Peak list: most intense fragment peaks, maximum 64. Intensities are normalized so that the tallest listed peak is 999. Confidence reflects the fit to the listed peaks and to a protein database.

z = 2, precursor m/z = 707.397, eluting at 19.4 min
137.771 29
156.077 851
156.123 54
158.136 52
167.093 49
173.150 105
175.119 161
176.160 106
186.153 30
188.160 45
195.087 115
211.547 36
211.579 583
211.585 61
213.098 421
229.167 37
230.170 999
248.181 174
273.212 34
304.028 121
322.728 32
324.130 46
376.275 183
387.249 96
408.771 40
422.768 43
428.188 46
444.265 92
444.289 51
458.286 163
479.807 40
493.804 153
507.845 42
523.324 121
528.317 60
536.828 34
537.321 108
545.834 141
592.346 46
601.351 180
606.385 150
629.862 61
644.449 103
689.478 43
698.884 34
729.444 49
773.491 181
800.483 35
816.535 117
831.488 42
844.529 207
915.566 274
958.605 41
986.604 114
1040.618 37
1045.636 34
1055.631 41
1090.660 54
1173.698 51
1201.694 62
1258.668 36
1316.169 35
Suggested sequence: [TMT6plex]-GK[TMT6plex]EAAASQGH
Match probability: 0.99
Other contenders: none
Calculated monoisotopic mass: 1412.7778 Da | Intensity explained: 59% | Cleavages seen: 8 of 9 | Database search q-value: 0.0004 | Protein: Methionine-R-sulfoxide reductase B1 (Msrb1, Q9JLC3) | Protein positions: 107-116 | Order not fixed by the main ion series: G1-K2
Matched peaks:
* 230.170 = cleaved tag
* 156.077 = y1
* 213.098 = y2
* 915.566 = b5
* 844.529 = b4
* 773.491 = b3
* 601.351 = b8^2
* 458.286 = b5^2
* 493.804 = b6^2
* 816.535 = a4
* 195.087 = y2-H2O
* 986.604 = b6
* 537.321 = b7^2
* 644.449 = b2
* 1201.694 = b8
* 629.862 = b9^2
* 528.317 = b7-H2O^2
* 1173.698 = a8
* 324.130 = y3-NH3
* 428.188 = y4
* 592.346 = b8-H2O^2
* 1055.631 = b7-H2O
* 958.605 = a6
* 698.884 = parent-NH3^2

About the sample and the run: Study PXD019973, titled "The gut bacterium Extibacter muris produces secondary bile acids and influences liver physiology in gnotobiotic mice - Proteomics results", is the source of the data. The sample material stems from Mus musculus. Sample conditions: material: liver. Protease: trypsin. The peptides were measured on Q Exactive HF.